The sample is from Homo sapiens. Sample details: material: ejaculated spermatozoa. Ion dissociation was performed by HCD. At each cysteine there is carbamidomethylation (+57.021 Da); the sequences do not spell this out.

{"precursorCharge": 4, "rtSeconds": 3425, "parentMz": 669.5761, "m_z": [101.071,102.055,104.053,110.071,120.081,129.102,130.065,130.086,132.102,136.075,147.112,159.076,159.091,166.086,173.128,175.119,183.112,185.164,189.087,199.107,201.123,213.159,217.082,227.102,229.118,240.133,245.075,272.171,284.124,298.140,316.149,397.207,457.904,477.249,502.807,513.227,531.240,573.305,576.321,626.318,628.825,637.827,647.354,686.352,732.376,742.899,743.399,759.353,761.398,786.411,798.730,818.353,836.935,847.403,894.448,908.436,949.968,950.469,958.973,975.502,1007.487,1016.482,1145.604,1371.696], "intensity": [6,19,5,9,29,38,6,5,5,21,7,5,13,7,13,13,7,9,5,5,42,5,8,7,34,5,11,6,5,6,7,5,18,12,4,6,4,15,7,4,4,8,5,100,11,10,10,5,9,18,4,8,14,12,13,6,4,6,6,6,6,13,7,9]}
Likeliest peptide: VEGTGSLDEDTSLPEGLKDWNKER, 0.99
Mods: none
Theoretical neutral mass: 2674.2722 Da
Error: +1.1 ppm
Intensity explained: 67%
Protein: Mitochondrial inner membrane m-AAA protease component AFG3L2 (AFG3L2, Q9Y4W6)
Residues: 760-783
Taxon: Homo sapiens
Observed mass: 2674.275 Da
Labelled peaks:
102.055  immonium E
159.076  int GT
159.091  immonium W
175.119  y1
189.087  int TS
199.107  int PE-CO
201.123  a2
217.082  int DT
227.102  int PE
229.118  b2
245.075  int DE
284.124  int PEG
298.140  int SLD-H2O
316.149  int SLD
397.207  int LPEG
457.904  y11+++
513.227  b6-H2O
531.240  b6
573.305  y9++
626.318  b7-H2O
628.825  y10-H2O++
637.827  y10++
686.352  y11++
732.376  y5
742.899  y12++
743.399  y12++ isotope
759.353  b8
786.411  y13++
836.935  y14++
847.403  y6
894.448  y15++
949.968  y16-H2O++
950.469  y16-H2O++ isotope
958.973  y16++
975.502  y7
1016.482  y17++
1145.604  y9
1371.696  y11